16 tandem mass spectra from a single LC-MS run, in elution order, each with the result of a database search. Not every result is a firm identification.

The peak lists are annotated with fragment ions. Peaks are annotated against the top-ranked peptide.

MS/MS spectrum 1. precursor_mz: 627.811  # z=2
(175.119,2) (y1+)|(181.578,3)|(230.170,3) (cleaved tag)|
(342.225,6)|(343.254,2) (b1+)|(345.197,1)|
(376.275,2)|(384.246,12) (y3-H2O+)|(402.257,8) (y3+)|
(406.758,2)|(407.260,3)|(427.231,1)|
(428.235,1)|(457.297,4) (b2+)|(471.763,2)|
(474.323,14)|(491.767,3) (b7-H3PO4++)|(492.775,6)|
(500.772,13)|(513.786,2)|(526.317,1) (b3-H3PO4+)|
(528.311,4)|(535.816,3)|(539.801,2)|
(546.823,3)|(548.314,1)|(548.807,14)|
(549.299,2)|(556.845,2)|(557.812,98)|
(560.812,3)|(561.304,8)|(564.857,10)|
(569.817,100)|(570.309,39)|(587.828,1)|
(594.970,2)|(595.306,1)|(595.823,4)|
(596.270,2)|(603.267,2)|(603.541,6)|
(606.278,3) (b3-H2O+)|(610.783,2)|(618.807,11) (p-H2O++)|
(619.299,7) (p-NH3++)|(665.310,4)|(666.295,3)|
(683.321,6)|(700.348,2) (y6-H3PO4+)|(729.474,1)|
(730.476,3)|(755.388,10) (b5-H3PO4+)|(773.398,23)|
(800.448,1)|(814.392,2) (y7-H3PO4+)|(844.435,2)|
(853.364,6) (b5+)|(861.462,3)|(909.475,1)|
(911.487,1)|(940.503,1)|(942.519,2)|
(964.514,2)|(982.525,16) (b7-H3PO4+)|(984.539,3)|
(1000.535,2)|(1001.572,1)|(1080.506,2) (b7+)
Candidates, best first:
1. [+229.1629]-LNS[+79.9663]NDARR: 99%

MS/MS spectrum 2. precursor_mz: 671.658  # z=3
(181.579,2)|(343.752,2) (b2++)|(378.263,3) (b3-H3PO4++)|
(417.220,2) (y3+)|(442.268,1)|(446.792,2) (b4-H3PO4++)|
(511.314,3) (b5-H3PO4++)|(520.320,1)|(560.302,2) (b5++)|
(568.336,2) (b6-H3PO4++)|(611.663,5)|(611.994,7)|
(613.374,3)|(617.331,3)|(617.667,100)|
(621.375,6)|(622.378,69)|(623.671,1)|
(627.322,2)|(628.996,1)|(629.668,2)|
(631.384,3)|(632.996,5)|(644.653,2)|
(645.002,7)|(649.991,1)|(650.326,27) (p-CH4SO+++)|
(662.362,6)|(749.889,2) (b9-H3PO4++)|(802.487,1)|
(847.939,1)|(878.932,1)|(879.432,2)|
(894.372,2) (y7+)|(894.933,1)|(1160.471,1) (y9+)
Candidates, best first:
1. [+229.1629]-K[+229.1629]VS[+79.9663]HENSM[+15.9949]ENQR: 90%

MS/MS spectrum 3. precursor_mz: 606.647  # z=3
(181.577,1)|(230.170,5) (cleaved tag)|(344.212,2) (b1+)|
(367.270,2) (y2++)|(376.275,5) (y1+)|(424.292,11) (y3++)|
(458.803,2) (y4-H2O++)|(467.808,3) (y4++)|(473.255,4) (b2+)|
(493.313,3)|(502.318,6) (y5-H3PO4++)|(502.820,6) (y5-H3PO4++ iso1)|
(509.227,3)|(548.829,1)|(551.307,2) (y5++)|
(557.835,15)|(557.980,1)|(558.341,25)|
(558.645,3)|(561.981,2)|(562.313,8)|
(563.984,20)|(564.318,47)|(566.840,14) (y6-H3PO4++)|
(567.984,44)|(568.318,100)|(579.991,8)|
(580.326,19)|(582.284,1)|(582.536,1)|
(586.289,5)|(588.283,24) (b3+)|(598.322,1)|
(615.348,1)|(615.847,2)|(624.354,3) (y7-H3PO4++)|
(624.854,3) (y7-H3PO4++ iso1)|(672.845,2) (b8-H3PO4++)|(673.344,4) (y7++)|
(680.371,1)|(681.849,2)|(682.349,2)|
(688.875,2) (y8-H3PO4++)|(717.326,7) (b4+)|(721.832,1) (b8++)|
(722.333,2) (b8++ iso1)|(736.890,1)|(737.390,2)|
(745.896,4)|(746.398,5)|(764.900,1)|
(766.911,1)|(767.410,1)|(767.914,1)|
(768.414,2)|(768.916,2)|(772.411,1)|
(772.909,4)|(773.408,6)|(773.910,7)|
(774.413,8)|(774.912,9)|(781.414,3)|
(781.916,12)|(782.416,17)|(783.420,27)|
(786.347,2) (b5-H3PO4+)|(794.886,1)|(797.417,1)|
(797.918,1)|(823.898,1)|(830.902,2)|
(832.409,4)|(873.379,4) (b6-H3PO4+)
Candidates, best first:
1. [+229.1629]-NEDES[+79.9663]SNK[+229.1629]K[+229.1629]: 65%
2. [+229.1629]-NEDESS[+79.9663]NK[+229.1629]K[+229.1629]: 35%

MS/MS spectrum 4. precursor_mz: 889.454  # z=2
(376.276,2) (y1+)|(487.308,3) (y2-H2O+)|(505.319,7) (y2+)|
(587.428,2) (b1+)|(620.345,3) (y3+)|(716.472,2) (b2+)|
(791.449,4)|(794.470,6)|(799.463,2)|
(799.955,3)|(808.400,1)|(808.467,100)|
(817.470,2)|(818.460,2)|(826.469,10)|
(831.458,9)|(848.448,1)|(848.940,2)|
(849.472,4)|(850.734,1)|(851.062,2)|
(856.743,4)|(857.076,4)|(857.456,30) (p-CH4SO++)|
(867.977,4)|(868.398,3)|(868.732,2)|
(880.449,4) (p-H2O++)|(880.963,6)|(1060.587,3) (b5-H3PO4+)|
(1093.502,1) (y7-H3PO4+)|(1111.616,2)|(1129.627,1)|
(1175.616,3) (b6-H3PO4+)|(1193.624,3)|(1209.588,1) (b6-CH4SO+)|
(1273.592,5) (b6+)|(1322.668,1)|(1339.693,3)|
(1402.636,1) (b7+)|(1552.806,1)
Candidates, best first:
1. [+229.1629]-K[+229.1629]ENM[+15.9949]T[+79.9663]DEK[+229.1629]: 90%

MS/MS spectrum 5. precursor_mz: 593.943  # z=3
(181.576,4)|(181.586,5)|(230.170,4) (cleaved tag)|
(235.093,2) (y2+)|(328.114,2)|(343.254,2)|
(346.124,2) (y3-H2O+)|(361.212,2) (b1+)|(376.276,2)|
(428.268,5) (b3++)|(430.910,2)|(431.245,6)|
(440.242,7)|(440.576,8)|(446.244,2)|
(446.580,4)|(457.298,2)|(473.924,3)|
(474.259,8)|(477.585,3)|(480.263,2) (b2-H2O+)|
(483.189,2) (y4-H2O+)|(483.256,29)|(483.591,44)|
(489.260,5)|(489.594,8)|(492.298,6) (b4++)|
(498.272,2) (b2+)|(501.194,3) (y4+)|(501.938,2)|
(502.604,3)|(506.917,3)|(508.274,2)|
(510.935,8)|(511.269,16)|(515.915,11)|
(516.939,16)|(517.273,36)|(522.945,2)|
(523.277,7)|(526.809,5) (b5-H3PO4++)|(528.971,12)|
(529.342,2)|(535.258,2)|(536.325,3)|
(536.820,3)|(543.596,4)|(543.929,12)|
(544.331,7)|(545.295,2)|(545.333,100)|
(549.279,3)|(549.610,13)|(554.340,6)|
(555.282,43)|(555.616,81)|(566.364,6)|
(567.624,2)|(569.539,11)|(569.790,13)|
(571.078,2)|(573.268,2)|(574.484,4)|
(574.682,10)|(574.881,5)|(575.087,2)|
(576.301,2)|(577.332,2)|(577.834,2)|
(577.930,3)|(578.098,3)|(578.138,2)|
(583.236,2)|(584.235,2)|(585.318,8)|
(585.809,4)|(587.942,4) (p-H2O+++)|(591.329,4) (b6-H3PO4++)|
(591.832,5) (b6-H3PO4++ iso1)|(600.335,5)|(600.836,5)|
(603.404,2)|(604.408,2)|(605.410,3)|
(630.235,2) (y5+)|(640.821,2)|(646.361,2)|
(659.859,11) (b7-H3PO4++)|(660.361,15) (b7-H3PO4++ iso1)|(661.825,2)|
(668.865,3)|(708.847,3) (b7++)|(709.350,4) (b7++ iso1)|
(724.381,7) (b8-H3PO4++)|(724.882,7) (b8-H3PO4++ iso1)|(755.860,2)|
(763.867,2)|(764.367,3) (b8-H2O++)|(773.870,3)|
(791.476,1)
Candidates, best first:
1. [+229.1629]-MHK[+229.1629]QS[+79.9663]EHETD: 90%

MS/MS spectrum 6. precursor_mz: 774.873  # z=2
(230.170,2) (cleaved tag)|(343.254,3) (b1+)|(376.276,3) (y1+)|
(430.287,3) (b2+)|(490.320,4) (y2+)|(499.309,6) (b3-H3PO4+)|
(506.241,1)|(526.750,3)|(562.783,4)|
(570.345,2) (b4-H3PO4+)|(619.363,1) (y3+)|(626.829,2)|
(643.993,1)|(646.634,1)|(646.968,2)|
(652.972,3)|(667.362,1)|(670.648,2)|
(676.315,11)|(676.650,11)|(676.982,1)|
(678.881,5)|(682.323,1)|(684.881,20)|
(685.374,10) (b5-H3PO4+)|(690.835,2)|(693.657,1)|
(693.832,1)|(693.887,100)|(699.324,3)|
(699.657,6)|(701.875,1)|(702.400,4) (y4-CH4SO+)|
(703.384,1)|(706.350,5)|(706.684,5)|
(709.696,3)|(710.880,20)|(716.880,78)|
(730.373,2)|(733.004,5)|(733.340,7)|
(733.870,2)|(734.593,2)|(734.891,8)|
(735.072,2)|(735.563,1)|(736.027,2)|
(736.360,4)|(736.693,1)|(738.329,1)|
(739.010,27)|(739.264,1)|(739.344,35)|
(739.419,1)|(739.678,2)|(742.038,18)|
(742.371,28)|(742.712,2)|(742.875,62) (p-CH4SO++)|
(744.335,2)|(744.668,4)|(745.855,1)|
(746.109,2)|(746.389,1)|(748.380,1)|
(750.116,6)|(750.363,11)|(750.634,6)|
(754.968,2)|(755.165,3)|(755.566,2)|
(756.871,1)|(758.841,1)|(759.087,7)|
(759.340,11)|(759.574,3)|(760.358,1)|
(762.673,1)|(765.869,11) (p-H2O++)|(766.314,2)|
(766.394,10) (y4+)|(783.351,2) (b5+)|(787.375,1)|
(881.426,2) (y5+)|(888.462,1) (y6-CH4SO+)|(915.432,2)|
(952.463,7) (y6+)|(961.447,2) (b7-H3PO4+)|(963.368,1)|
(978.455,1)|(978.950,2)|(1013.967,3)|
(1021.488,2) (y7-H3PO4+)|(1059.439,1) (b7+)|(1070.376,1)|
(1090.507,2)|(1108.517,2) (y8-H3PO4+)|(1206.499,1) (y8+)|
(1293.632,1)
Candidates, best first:
1. [+229.1629]-LSS[+79.9663]ADM[+15.9949]ENK[+229.1629]: 90%

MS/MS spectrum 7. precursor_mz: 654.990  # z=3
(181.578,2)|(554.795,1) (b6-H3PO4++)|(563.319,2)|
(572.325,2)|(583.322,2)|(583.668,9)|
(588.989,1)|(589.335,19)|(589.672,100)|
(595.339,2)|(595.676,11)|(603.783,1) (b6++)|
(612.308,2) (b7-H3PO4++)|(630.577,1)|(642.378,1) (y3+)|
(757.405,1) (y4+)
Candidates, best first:
1. [+229.1629]-LK[+229.1629]GS[+79.9663]S[+79.9663]DDEHK[+229.1629]: 60%

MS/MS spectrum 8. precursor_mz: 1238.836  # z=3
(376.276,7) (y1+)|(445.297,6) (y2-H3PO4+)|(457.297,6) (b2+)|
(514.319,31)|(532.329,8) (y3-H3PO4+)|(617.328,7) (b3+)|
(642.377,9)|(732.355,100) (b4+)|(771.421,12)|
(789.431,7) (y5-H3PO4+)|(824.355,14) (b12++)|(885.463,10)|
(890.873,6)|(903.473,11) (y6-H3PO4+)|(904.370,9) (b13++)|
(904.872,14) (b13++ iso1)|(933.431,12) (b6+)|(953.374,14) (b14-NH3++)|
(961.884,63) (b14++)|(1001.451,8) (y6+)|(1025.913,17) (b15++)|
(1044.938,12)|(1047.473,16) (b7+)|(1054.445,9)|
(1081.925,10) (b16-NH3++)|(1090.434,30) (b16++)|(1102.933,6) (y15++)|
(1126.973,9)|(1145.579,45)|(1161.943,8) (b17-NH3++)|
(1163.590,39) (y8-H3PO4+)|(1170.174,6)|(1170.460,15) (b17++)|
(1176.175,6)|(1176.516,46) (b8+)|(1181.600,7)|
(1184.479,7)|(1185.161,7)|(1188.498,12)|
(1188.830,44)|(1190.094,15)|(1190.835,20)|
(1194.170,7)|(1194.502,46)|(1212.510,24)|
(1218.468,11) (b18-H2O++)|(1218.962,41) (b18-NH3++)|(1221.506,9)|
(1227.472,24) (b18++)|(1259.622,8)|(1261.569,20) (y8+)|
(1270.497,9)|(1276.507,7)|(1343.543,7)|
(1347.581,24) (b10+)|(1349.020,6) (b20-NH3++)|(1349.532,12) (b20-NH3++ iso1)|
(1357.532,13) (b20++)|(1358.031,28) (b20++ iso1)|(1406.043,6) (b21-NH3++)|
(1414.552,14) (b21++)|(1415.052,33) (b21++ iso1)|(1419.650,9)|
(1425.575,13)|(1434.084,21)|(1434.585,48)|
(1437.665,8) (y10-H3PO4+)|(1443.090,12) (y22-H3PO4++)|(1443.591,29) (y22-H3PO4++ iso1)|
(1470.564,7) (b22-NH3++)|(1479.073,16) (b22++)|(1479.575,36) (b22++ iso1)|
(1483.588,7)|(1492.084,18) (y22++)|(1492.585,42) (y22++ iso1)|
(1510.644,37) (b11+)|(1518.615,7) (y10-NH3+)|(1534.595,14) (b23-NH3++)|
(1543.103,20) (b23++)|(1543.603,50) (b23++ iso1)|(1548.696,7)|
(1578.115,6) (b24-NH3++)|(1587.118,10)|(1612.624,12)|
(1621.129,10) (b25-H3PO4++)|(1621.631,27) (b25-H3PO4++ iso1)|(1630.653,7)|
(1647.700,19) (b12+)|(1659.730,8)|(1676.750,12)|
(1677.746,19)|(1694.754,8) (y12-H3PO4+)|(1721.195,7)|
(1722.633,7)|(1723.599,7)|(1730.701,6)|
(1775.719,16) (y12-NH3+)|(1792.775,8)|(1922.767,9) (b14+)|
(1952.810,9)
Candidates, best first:
1. [+229.1629]-NLC[+57.0215]DSNNEGNYHC[+57.0215]DQEC[+57.0215]NPYNEQSS[+79.9663]K[+229.1629]: 75%
2. [+229.1629]-NLC[+57.0215]DSNNEGNYHC[+57.0215]DQEC[+57.0215]NPYNEQS[+79.9663]SK[+229.1629]: 25%

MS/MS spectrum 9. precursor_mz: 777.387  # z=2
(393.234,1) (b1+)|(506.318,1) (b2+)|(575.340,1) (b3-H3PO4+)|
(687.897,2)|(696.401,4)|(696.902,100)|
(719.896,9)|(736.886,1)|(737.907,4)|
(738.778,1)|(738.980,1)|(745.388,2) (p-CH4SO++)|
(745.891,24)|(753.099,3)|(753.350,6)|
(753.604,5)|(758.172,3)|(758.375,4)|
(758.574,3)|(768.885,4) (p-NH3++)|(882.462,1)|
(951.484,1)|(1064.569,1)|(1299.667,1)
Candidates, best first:
1. [+229.1629]-YLS[+79.9663]EQM[+15.9949]TK[+229.1629]: 80%
2. [+229.1629]-YLSEQM[+15.9949]T[+79.9663]K[+229.1629]: 5%

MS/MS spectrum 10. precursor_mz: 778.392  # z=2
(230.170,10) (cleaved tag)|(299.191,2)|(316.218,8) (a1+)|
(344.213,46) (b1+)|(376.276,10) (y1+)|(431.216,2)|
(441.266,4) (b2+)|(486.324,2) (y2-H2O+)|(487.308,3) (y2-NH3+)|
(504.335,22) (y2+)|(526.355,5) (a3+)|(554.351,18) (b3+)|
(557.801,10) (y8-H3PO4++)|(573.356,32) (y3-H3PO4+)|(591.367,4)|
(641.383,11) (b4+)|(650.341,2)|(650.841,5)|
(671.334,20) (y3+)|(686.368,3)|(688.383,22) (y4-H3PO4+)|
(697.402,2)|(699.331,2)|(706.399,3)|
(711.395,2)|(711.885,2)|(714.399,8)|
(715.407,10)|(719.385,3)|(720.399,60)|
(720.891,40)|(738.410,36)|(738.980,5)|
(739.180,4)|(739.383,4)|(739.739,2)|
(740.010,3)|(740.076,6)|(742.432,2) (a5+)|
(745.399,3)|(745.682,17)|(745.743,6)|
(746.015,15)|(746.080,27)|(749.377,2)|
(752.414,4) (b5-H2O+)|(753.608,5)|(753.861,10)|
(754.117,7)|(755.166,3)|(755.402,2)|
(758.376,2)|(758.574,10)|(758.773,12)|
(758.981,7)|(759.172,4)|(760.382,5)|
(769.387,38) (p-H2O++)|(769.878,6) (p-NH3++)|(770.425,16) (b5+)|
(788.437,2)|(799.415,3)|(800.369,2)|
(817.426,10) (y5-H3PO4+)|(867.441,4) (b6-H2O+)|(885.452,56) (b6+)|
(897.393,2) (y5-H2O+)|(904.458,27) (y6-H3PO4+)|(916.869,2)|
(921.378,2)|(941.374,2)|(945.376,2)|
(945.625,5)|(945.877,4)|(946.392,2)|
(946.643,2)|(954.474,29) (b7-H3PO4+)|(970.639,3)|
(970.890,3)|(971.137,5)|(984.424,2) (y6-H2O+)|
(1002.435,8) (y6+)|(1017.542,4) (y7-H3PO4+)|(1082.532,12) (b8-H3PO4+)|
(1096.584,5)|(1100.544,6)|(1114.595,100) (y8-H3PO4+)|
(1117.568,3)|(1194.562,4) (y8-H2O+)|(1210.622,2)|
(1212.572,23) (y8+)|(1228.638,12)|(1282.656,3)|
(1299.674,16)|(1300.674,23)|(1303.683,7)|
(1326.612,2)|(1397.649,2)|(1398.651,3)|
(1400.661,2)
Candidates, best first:
1. [+229.1629]-NPLSEDS[+79.9663]QK[+229.1629]: 99%

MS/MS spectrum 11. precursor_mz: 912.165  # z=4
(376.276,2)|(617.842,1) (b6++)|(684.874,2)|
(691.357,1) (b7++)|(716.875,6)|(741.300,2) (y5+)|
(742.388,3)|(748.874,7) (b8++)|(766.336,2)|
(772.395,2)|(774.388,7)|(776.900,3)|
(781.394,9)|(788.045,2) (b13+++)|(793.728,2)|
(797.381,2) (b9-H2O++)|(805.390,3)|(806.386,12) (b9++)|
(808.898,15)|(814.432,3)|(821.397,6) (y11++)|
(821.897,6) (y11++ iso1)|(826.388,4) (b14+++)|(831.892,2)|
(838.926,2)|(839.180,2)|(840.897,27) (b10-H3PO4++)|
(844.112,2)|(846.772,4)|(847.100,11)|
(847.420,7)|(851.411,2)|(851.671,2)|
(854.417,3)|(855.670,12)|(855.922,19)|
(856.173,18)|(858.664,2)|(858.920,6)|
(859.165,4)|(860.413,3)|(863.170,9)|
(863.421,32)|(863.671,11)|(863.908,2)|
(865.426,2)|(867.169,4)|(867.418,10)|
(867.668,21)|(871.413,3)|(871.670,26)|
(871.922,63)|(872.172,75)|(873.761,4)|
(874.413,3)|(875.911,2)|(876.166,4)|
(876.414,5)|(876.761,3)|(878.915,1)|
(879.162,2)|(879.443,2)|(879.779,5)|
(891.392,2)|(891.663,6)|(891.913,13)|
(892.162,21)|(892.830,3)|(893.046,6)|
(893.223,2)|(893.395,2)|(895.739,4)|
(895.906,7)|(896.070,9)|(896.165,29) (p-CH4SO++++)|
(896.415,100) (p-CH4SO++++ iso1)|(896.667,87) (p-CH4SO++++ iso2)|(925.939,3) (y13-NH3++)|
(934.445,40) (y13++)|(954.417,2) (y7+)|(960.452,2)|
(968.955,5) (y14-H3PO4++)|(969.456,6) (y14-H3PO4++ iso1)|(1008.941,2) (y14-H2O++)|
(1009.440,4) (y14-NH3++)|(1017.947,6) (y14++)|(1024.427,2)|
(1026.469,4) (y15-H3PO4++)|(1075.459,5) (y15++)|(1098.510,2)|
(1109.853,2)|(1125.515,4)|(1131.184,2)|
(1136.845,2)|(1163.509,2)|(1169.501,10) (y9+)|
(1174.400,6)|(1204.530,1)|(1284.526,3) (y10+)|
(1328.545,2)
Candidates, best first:
1. [+229.1629]-K[+229.1629]LEM[+15.9949]EEM[+15.9949]DDS[+79.9663]PEK[+229.1629]DTNNVNC[+57.0215]YER: 90%

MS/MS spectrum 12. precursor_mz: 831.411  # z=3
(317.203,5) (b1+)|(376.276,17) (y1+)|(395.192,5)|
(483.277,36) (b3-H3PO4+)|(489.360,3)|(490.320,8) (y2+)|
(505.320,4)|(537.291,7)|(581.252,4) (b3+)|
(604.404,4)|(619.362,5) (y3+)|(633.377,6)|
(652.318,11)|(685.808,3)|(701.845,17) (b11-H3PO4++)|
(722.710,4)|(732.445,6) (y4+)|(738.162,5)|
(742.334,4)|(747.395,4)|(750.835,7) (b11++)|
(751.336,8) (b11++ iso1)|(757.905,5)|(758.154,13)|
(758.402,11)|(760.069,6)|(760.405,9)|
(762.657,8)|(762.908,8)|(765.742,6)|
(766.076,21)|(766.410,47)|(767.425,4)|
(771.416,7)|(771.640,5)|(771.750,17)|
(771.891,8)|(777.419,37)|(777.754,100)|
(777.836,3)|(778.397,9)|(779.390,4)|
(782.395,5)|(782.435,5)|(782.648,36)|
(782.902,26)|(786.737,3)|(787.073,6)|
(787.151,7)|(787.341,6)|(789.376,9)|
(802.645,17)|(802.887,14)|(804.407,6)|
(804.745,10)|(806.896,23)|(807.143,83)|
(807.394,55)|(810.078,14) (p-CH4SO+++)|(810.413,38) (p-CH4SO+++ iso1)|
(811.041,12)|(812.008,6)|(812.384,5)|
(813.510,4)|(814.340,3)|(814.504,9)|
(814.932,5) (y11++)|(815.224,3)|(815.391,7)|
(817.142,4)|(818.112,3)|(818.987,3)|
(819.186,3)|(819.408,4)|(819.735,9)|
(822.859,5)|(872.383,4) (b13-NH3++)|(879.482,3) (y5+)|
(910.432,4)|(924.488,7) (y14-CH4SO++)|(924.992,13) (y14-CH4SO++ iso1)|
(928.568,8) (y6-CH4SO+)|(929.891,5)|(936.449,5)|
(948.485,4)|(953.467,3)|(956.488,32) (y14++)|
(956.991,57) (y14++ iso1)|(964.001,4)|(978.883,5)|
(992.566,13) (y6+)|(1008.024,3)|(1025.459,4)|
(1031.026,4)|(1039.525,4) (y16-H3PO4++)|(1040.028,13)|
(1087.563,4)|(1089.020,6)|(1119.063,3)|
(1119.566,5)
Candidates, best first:
1. [+229.1629]-SPS[+79.9663]PGERTYTDIM[+15.9949]LENK[+229.1629]: 90%

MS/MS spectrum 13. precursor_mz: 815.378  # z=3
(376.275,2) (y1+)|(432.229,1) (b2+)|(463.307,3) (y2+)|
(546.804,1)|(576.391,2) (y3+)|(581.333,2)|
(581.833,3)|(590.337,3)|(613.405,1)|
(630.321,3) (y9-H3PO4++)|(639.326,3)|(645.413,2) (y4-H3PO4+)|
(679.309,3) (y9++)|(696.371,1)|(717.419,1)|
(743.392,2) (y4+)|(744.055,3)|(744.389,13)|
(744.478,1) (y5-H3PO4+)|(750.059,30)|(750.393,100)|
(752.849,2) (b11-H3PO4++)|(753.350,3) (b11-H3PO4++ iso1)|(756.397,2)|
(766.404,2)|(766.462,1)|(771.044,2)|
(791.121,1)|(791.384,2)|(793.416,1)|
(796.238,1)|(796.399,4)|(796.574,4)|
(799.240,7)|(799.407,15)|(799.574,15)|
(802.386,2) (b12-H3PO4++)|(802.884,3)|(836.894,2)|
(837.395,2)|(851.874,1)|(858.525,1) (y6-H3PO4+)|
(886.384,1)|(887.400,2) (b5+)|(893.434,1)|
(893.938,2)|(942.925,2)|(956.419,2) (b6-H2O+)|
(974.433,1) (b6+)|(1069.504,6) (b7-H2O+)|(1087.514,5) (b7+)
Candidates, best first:
1. [+229.1629]-SDYYESIPS[+79.9663]HNVS[+79.9663]LSK[+229.1629]: 90%

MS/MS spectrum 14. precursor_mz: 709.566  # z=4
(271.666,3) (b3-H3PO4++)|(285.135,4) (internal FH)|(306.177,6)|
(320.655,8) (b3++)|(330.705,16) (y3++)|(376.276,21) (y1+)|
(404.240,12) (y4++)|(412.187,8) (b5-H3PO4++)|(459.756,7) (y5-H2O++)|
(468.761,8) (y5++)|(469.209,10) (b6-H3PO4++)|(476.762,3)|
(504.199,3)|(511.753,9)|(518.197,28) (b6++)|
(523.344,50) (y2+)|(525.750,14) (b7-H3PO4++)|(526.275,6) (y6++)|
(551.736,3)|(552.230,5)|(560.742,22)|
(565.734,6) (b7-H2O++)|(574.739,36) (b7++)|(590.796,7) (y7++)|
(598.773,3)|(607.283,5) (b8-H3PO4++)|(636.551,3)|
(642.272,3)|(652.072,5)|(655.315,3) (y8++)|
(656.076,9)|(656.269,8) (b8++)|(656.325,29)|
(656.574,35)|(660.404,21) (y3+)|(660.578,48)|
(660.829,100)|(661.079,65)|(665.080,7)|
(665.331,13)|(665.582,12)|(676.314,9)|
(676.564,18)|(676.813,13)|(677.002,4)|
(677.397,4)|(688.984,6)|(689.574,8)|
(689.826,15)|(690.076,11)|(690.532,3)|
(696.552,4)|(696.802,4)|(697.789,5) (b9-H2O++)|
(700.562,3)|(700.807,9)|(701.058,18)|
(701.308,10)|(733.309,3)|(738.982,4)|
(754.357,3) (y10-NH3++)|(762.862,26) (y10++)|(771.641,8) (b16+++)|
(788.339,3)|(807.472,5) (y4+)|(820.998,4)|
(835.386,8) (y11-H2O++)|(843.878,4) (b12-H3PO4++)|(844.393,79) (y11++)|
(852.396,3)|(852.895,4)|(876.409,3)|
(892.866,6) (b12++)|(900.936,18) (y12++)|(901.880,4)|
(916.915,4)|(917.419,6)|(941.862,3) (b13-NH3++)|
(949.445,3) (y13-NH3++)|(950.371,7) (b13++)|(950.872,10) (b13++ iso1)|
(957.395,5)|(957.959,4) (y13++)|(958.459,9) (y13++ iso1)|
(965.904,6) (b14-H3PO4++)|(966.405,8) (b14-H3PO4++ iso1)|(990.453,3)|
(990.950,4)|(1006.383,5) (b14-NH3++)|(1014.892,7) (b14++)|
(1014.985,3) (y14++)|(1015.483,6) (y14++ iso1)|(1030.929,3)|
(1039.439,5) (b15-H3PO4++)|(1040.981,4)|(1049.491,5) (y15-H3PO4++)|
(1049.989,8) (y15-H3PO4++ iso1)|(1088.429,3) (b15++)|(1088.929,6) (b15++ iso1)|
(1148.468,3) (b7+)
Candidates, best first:
1. [+229.1629]-SRS[+79.9663]S[+79.9663]NNIYTNEEDEFHFK[+229.1629]: 60%
2. [+229.1629]-S[+79.9663]RSS[+79.9663]NNIYTNEEDEFHFK[+229.1629]: 35%

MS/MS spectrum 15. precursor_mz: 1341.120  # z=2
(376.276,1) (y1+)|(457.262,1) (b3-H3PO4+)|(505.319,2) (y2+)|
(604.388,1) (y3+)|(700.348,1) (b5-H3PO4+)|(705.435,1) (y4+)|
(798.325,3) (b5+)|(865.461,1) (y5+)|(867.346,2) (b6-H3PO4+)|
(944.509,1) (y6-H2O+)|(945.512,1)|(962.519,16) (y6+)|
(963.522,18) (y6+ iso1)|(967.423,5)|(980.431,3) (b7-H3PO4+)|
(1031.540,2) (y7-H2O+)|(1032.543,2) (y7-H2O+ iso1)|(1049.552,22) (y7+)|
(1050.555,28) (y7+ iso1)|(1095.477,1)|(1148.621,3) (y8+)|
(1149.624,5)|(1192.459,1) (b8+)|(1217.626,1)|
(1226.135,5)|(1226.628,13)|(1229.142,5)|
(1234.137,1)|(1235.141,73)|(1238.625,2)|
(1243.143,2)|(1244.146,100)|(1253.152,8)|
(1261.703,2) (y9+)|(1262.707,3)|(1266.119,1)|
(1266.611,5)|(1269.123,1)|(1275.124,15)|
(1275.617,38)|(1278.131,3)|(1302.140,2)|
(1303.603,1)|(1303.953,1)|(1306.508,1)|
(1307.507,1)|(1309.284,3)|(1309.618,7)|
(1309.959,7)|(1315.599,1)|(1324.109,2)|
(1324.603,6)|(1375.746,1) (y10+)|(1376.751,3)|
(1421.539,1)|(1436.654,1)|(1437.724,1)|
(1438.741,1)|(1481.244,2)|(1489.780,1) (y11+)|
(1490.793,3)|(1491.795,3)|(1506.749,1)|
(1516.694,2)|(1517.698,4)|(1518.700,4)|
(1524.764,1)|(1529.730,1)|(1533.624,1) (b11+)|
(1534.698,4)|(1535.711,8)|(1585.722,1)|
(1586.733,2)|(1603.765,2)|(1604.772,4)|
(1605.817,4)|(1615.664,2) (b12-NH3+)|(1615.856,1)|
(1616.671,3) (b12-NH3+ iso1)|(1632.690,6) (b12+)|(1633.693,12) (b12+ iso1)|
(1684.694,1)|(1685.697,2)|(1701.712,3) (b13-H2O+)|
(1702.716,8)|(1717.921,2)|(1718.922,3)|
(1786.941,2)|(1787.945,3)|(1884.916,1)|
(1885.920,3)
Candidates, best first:
1. [+229.1629]-ASS[+79.9663]NES[+79.9663]LNNNLVSPC[+57.0215]TVEK[+229.1629]: 55%
2. [+229.1629]-AS[+79.9663]SNES[+79.9663]LNNNLVSPC[+57.0215]TVEK[+229.1629]: 45%

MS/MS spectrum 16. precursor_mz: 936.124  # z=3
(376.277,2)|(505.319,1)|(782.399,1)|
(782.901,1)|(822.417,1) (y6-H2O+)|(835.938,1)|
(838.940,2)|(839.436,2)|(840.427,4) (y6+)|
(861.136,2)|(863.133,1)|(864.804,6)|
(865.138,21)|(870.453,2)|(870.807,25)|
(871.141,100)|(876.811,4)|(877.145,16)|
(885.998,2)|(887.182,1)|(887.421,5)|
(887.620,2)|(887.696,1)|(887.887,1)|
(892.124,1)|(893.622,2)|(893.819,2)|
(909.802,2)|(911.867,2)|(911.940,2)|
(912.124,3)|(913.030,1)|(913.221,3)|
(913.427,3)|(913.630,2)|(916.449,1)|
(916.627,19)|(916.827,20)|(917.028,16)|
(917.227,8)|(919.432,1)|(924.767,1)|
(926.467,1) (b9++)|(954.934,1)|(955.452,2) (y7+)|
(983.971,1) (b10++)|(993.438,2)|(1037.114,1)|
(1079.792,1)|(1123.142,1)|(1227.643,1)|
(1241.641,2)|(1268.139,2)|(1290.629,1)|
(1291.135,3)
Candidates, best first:
1. [+229.1629]-K[+229.1629]S[+79.9663]SES[+79.9663]LK[+229.1629]EDDEFFLER: 20%
2. [+229.1629]-K[+229.1629]SS[+79.9663]ES[+79.9663]LK[+229.1629]EDDEFFLER: 20%
3. [+229.1629]-K[+229.1629]S[+79.9663]S[+79.9663]ESLK[+229.1629]EDDEFFLER: 20%

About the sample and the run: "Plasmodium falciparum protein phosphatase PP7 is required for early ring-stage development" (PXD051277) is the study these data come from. The specimen is from Plasmodium falciparum 3D7. Conditions of this sample: strain: 3D7 DiCre PP7-HA:loxP; material: schizonts (saponin-lysed parasite pellet); medium: RPMI 1640 with Albumax II in human erythrocytes; extract: SMOAC phosphopeptide enrichment, basic reversed-phase fractionation; tmt channels: vehicle (DMSO) vs rapamycin-induced PP7 disruption, 5 each; fraction: fraction 4. The peptides result from digestion with trypsin. Spectra were acquired by CID fragmentation; the instrument was Orbitrap Eclipse.